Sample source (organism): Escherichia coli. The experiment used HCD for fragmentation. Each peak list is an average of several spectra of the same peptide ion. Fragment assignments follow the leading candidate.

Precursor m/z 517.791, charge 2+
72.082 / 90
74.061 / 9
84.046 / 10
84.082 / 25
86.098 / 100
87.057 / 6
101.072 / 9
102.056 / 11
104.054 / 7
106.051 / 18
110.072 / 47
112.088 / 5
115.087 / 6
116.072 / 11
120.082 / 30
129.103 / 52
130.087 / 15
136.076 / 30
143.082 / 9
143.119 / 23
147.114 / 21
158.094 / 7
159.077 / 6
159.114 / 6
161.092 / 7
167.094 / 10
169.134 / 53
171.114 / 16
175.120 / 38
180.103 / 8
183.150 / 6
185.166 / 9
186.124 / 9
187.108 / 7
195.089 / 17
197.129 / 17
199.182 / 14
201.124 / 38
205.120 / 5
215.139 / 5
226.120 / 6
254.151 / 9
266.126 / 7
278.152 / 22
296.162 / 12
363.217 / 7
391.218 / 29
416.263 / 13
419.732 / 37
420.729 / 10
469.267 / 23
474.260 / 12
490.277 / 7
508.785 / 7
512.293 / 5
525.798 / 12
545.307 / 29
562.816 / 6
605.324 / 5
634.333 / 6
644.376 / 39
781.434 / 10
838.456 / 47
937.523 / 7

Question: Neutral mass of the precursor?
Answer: Multiplying (m/z − 1.00728) by 2 gives a neutral mass of 1033.567 Da.

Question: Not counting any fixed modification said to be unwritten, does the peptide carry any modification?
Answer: Negative.

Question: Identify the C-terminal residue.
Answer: R, arginine.

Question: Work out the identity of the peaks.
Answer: {"y1": 175.12, "y4": 416.26, "y5": 545.31, "y6": 644.38, "y7": 781.43, "y8": 838.46, "y8(2+)": 419.73, "y9": 937.52, "y9(2+)": 469.27, "b2": 197.13, "b3": 254.15, "b5": 490.28, "y1-NH3": 158.09, "a2": 169.13, "p-H2O(2+)": 508.79, "int GL-CO": 143.12, "int GH-CO": 167.09, "int GL": 171.11, "int GH": 195.09, "V immonium": 72.08, "E-H2O immonium": 84.05, "L/I immonium": 86.10, "E immonium": 102.06, "H immonium": 110.07, "R-NH3 immonium": 112.09}

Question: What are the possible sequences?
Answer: {"PVGHVEAGLR": "99%"}